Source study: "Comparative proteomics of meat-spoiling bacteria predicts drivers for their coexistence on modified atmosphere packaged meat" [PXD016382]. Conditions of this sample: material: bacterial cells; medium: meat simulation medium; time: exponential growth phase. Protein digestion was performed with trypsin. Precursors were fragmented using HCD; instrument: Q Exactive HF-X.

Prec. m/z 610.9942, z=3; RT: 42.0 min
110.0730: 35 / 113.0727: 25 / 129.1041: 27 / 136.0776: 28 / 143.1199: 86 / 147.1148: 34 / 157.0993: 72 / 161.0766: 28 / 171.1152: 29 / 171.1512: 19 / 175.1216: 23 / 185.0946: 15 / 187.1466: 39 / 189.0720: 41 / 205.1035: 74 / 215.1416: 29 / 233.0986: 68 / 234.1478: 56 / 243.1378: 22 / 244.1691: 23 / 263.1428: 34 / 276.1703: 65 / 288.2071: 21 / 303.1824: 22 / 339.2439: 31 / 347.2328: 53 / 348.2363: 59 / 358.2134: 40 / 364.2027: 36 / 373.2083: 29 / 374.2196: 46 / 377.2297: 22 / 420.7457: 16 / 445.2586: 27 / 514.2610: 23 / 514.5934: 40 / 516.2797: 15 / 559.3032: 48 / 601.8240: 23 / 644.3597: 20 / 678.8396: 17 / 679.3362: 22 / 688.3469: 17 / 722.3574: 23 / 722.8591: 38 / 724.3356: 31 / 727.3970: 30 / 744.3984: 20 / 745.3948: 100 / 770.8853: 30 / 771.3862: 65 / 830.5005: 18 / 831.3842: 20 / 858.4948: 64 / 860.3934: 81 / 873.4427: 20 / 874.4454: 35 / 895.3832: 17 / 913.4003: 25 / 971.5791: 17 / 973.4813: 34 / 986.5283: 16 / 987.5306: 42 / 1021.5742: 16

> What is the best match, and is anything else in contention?
YRPQVTILN(deam)GENAAAGR
Certainty: 95%

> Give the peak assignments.
y1 (175.12), y3 (303.18), y4 (374.22), y5 (445.26), y6 (559.30), y7 (688.35), y9 (860.39), y10 (973.48), b5 (644.36), b6 2+ (373.21), b7 (858.49), b8 (971.58), b6-H2O (727.40), b6-H2O 2+ (364.20), b7-H2O 2+ (420.75), a7 (830.50), Imm-Y (136.08)